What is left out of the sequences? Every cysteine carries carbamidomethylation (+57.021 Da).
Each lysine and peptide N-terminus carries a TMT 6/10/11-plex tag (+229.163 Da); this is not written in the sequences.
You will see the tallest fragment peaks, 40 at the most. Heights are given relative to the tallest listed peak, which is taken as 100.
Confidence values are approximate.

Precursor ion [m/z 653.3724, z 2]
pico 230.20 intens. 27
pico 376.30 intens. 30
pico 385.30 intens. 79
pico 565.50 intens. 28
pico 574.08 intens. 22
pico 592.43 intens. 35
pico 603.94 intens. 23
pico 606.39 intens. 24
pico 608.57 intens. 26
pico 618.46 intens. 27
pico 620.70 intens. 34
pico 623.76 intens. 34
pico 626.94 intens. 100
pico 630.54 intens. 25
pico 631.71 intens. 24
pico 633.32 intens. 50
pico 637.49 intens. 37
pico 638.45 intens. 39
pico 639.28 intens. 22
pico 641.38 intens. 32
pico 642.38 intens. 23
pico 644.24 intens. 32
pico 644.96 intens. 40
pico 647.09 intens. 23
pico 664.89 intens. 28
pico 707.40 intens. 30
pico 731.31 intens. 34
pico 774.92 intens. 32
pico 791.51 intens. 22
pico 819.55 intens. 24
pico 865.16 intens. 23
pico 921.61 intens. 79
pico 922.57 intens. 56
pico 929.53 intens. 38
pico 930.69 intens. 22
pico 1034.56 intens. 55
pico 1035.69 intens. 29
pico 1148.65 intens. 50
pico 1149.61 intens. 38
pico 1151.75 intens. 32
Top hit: FSQLSELPR
Confidence: very likely
Modifications: only the fixed ones | Molecular formula: C56[13C]4H97N14[15N]O17 | Calculated monoisotopic mass: 1304.7291 Da | Precursor error: +0.8 ppm | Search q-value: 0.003 | Protein match: Rho GTPase-activating protein 32 (ARHGAP32, A7KAX9) | Protein positions: 192-200 | Species: Homo sapiens | Neutral mass: 1304.730 Da
Assigned peaks: {"385.30": "y3", "592.43": "b3", "644.24": "prec-18^2+", "921.61": "b6", "922.57": "b6 13C", "929.53": "y8", "930.69": "y8 13C", "1034.56": "b7", "1035.69": "b7 13C"}

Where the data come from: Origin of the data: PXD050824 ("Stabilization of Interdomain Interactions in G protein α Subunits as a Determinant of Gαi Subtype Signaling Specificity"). This sample is of Homo sapiens origin. The peptides come from proteins digested with trypsin. Fragmentation by CID; spectra measured on Orbitrap Fusion. Expect fragment mass errors of up to 0.5 m/z.